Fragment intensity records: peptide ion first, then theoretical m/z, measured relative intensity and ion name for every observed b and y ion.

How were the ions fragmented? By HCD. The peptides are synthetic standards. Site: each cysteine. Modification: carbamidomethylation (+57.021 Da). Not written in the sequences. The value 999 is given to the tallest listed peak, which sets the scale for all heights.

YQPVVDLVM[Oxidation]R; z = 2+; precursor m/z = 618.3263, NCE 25
175.119 6 y1
292.129 510 b2
322.154 8 y2
389.182 6 b3
421.223 12 y3
472.765 704 y8^2
488.250 13 b4
534.307 25 y4
536.795 5 y9^2
587.319 7 b5
649.334 60 y5
702.346 1 b6
748.402 123 y6
815.430 2 b7
847.471 26 y7
914.498 1 b8
944.523 999 y8

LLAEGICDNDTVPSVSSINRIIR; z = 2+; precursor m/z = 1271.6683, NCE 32
175.119 239 y1
227.175 37 b2
288.203 33 y2
401.287 36 y3
484.277 34 b5
597.361 60 b6
621.370 35 y11^2
721.428 612 y13^2
835.963 999 y15^2
1058.544 350 y19^2
1101.488 136 b10
1158.584 39 y21^2
1241.732 113 y11
1340.801 32 y12
1441.849 213 y13

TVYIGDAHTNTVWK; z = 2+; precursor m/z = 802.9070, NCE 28
147.113 282 y1
201.123 548 b2
333.192 460 y2
364.187 646 b3
564.775 175 y10^2
621.317 304 y11^2
702.849 999 y12^2
748.399 218 y6
752.383 139 y13^2
885.458 153 y7
956.495 226 y8
1071.522 145 y9
1072.506 132 b10
1128.543 783 y10
1241.627 257 y11
1272.622 151 b12
1404.691 211 y12

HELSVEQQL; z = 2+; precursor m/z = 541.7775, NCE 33
132.102 161 y1
260.160 175 y2
267.109 510 b2
283.650 14 b5^2
348.172 152 b6^2
380.193 310 b3
388.219 11 y3
412.201 35 b7^2
467.225 389 b4
476.230 33 b8^2
566.293 748 b5
695.336 999 b6
823.394 342 b7
951.453 80 b8

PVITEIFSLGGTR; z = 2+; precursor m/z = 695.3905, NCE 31
175.119 116 y1
197.128 999 b2
310.213 339 b3
333.188 31 y3
390.210 143 y4
411.260 97 b4
503.294 43 y5
540.303 197 b5
590.326 217 y6
653.387 106 b6
737.394 433 y7
850.478 349 y8
979.521 271 y9
1080.568 577 y10
1193.652 541 y11
1292.721 85 y12

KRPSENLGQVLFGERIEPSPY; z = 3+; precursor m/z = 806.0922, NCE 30
182.081 34 y1
279.134 999 y2
285.203 41 b2
356.690 6 b6^2
366.166 58 y3
413.233 23 b7^2
441.743 25 b8^2
463.219 91 y4
505.773 224 b9^2
555.307 228 b10^2
592.261 10 y5
598.331 23 b5
611.849 126 b11^2
685.383 50 b12^2
712.374 30 b6
713.894 8 b13^2
778.415 11 b14^2
825.458 33 b7
856.466 55 b15^2
861.446 16 y7
882.479 46 b8
913.008 39 b16^2
977.529 370 b17^2
990.489 21 y8
1010.538 72 b9
1026.055 28 b18^2
1047.510 197 y9
1069.571 264 b19^2
1109.606 41 b10
1194.579 191 y10
1222.690 12 b11
1307.663 84 y11
1406.731 15 y12

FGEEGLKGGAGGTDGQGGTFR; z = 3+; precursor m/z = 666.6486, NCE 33
175.119 131 y1
205.097 380 b2
322.187 69 y2
333.172 11 y6^2
334.140 203 b3
419.196 144 y8^2
423.235 51 y3
463.182 63 b4
480.257 167 y4
537.278 999 y5
633.288 60 b6
638.794 15 b14^2
665.337 194 y6
683.329 179 y15^2
722.358 581 y7
739.871 35 y16^2
761.383 36 b7
768.382 118 y17^2
818.404 29 b8
832.903 78 y18^2
837.385 313 y8
875.426 40 b9
897.424 75 y19^2
925.935 191 y20^2
938.433 44 y9
946.463 48 b10
995.454 53 y10
1003.484 44 b11
1052.476 90 y11
1060.506 72 b12
1123.513 94 y12
1180.534 47 y13
1237.556 172 y14
1276.580 28 b14
1365.651 24 y15

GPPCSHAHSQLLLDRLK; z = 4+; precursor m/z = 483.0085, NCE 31
147.113 76 y1
155.081 196 b2
322.708 13 y5^2
379.250 23 y6^2
416.298 18 y3
530.225 48 b10^2
531.325 85 y4
543.338 36 y9^2
559.967 34 y14^3
586.767 48 b11^2
592.318 999 y15^3
611.867 31 y10^2
643.309 20 b12^2
644.409 163 y5
715.915 23 y12^2
757.493 98 y6
759.431 109 y13^2
839.446 103 y14^2
870.577 51 y7
998.636 15 y8
1085.668 19 y9

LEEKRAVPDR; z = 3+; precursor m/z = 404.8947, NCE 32
175.119 394 y1
194.103 18 y3^2
243.134 45 b2
290.146 17 y2
328.690 5 b5^2
357.206 33 y6^2
372.177 4 b3
387.199 193 y3
413.743 4 b7^2
421.254 339 y7^2
485.775 466 y8^2
486.267 258 y4
519.783 3 b9^2
550.296 999 y9^2
557.304 99 y5
656.373 4 b5
713.405 37 y6
727.410 3 b6
826.478 5 b7

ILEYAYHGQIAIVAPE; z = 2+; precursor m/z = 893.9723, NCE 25
148.060 12 y1
227.175 18 b2
245.113 999 y2
316.150 227 y3
356.218 10 b3
415.219 19 y4
519.281 2 b4
528.303 8 y5
538.264 17 b9^2
590.318 4 b5
594.806 55 b10^2
599.340 4 y6
630.325 235 b11^2
686.867 117 b12^2
736.401 35 b13^2
753.382 3 b6
771.919 8 b14^2
820.446 4 b15^2
890.441 21 b7
947.462 6 b8
1075.521 37 b9
1188.605 50 b10
1259.642 122 b11
1372.726 112 b12
1471.794 125 b13
1542.832 242 b14

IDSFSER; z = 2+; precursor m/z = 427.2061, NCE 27
175.119 61 y1
229.118 292 b2
313.151 3 y5^2
316.150 39 b3
391.194 161 y3
538.262 128 y4
625.294 999 y5
740.321 924 y6

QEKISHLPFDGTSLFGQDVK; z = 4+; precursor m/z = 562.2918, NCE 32
147.113 138 y1
246.181 203 y2
258.108 36 b2
347.182 164 y6^2
361.208 96 y3
403.724 28 y7^2
489.267 59 y4
540.795 32 b9^2
546.288 802 y5
598.309 75 b10^2
626.820 49 b11^2
677.344 58 b12^2
693.357 999 y6
720.859 170 b13^2
777.402 54 b14^2
806.441 123 y7
836.462 101 b7
893.473 62 y8

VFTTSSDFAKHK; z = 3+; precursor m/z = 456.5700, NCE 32
147.113 296 y1
242.156 62 y4^2
247.144 361 b2
284.172 365 y2
315.690 57 y5^2
348.192 43 b3
373.203 47 y6^2
412.267 112 y3
416.719 74 y7^2
460.235 410 y8^2
483.304 121 y4
510.759 432 y9^2
536.271 20 b5
561.283 999 y10^2
611.299 26 b11^2
630.372 142 y5
634.817 354 y11^2
745.399 105 y6
832.431 213 y7
919.463 458 y8
1020.511 139 y9
1121.559 19 y10

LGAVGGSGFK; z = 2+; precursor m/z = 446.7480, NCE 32
147.113 999 y1
171.113 973 b2
242.150 254 b3
294.181 241 y2
552.278 491 y6
651.346 144 y7
722.383 46 y8
779.405 475 y9